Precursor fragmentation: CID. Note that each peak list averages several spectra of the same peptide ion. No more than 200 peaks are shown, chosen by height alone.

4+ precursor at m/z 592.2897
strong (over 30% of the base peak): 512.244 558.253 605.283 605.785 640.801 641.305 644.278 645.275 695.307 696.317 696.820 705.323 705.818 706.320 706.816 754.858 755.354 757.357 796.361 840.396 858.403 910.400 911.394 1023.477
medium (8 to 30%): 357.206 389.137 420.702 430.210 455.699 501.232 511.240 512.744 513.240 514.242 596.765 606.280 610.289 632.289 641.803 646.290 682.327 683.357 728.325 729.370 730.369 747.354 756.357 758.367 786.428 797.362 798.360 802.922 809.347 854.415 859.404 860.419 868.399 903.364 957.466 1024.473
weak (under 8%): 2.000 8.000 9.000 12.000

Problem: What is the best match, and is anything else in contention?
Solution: DKLGN[Deamidated]DITVEAWLNTHGPNDR
Probability correct: 99%

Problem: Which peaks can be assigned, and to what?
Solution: 501.232: y4, 558.253: y5, 695.307: y6, 796.361: y7, 910.400: y8, 455.699: y8^2, 1023.477: y9, 512.244: y9^2, 605.283: y10^2, 640.801: y11^2, 705.323: y12^2, 754.858: y13^2, 357.206: b3, 644.278: b6, 757.357: b7, 858.403: b8, 957.466: b9, 596.765: y10-17^2, 632.289: y11-17^2, 511.240: b5-18, 840.396: b8-18, 420.702: b8-18^2, 729.370: a7, 512.744: y9^2 13C, 605.785: y10^2 13C, 606.280: y10^2 13C2, 641.305: y11^2 13C, 641.803: y11^2 13C2, 645.275: b6 13C, 646.290: b6 13C2, 696.317: y6 13C, 705.818: y12^2 13C, 706.320: y12^2 13C2, 706.816: y12^2 13C3, 730.369: a7 13C, 755.354: y13^2 13C, 758.367: b7 13C, 797.362: y7 13C, 798.360: y7 13C2, 859.404: b8 13C, 860.419: b8 13C2, 911.394: y8 13C, 1024.473: y9 13C

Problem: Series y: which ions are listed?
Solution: y4, y5, y6, y7, y8, y9, y10, y11, y12 and y13.

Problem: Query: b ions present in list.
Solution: b3, b6, b7, b8 and b9.

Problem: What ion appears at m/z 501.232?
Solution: Peak m/z 501.232 -> y4: the last 4 residues (PNDR), charge 1+.